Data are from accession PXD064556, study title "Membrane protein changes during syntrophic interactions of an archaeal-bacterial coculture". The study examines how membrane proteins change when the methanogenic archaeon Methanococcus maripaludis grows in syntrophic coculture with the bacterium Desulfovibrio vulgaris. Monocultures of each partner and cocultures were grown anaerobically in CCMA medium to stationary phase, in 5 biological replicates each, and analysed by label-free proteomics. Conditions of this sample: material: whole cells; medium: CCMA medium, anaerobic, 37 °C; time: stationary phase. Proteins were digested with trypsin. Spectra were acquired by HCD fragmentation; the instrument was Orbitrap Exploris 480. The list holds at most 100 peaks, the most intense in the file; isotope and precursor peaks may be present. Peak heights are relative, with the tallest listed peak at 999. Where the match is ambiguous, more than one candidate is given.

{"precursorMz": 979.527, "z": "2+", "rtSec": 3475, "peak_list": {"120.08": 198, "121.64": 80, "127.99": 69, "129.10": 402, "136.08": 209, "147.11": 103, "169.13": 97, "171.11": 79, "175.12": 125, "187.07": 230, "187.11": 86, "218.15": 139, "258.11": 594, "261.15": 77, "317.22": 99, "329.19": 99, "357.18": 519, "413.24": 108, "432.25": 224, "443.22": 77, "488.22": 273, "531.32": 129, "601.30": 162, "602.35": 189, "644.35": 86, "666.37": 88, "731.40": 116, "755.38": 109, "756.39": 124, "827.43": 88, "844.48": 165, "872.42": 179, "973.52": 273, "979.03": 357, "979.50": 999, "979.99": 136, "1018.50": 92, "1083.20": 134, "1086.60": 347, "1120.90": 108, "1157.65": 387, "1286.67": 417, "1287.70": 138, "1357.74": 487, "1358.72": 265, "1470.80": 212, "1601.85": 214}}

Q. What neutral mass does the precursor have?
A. The calculation (m/z − 1.00728) × 2 returns 1957.039 Da.

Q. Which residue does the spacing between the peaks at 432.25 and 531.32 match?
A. Observed difference: 99.07. Matching residue: valine (V). Residue mass: 99.07.

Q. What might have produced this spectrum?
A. DAAVMLAEALEEIAVDVAK, 90%

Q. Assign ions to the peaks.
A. y1-H2O = 129.10 | y1 = 147.11 | int. AV = 171.11 | b2 = 187.07 | y2 = 218.15 | b3 = 258.11 | y3 = 317.22 | b4 = 357.18 | int. EIAV = 413.24 | y4 = 432.25 | int. EALE = 443.22 | b5 = 488.22 | y5 = 531.32 | b6 = 601.30 | y6 = 602.35 | y8 = 844.48 | b9 = 872.42 | y9 = 973.52 | y10 = 1086.60 | y11 = 1157.65 | y12 = 1286.67 | y13 = 1357.74 | y14 = 1470.80 | y15 = 1601.85

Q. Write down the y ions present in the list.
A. y1, y2, y3, y4, y5, y6, y8, y9, y10, y11, y12, y13, y14 and y15.